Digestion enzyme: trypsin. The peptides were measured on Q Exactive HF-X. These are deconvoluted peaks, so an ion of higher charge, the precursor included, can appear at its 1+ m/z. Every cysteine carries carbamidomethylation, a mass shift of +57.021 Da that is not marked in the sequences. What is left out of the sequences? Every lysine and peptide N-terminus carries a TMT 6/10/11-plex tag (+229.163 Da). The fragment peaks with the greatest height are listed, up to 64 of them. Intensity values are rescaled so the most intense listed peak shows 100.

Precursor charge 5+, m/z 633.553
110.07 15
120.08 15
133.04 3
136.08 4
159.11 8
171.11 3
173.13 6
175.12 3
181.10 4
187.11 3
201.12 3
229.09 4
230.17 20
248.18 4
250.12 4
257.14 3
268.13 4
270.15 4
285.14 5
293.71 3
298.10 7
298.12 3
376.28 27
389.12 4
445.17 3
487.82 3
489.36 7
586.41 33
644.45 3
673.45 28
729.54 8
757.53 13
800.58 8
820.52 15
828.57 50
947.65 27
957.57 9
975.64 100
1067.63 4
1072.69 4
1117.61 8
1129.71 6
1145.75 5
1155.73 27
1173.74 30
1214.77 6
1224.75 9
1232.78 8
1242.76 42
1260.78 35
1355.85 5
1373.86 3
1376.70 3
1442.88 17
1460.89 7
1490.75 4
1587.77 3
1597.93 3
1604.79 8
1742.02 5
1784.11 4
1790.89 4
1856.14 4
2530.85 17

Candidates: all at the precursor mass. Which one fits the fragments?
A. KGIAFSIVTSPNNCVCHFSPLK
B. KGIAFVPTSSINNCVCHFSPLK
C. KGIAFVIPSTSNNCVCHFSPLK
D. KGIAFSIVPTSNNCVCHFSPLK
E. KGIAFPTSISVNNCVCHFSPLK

Best fit: E

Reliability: almost certain, 99%
What each peak is:
110.07 → imm(H)
120.08 → imm(F)
133.04 → imm(C(cam))
159.11 → int SV-CO
171.11 → int GI
173.13 → int SI-CO
187.11 → int SV
201.12 → int SI
229.09 → int NN
230.17 → intact tag
257.14 → int HF-CO
285.14 → int HF
293.71 → y_3++
298.10 → int CH
376.28 → y_1
389.12 → int NNC
445.17 → int CHF
489.36 → y_2
586.41 → y_3
644.45 → b_2
673.45 → y_4
729.54 → a_3
757.53 → b_3
800.58 → a_4
820.52 → y_5
828.57 → b_4
947.65 → a_5
957.57 → y_6
975.64 → b_5
1072.69 → b_6
1117.61 → y_7
1145.75 → a_7
1155.73 → b_7-H2O
1173.74 → b_7
1232.78 → a_8
1242.76 → b_8-H2O
1260.78 → b_8
1355.85 → b_9-H2O
1373.86 → b_9
1376.70 → y_9
1442.88 → b_10-H2O
1460.89 → b_10
1490.75 → y_10
1587.77 → y_11-NH3
1604.79 → y_11
1790.89 → y_13